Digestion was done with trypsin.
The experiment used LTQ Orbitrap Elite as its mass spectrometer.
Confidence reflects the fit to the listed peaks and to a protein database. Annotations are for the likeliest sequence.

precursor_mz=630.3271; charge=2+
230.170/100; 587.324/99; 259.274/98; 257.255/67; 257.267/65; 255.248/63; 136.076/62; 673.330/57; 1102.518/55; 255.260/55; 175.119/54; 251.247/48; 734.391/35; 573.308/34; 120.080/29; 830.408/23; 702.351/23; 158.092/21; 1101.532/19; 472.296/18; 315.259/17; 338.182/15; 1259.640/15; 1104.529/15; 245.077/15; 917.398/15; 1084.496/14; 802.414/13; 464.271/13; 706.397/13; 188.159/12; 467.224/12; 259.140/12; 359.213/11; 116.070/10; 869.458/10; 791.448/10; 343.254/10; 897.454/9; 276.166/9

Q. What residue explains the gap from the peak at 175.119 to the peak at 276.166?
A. Observed 101.047, residue mass 101.048, matched to threonine (T).

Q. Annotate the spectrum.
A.
- whole tag, 230.170
- b3, 587.324
- imm(Y), 136.076
- y5, 673.330
- y1, 175.119
- b4, 734.391
- imm(F), 120.080
- y1-NH3, 158.092
- b2, 472.296
- a1, 315.259
- parent, 1259.640
- y7, 917.398
- a4, 706.397
- y2-NH3, 259.140
- a5, 869.458
- b1, 343.254
- b5, 897.454
- y2, 276.166

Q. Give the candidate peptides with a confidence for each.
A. [TMT6plex]-IEDFYSTR (confidence 99%)

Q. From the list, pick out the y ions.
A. y1, y2, y5 and y7.

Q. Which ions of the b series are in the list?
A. b1, b2, b3, b4 and b5.

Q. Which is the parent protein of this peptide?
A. alpha-L-fucosidase (MGAL_10B077546, A0A8B6C5K4), residues 296 to 303; number of other genes with the same peptide: 1.

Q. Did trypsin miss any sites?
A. No, none.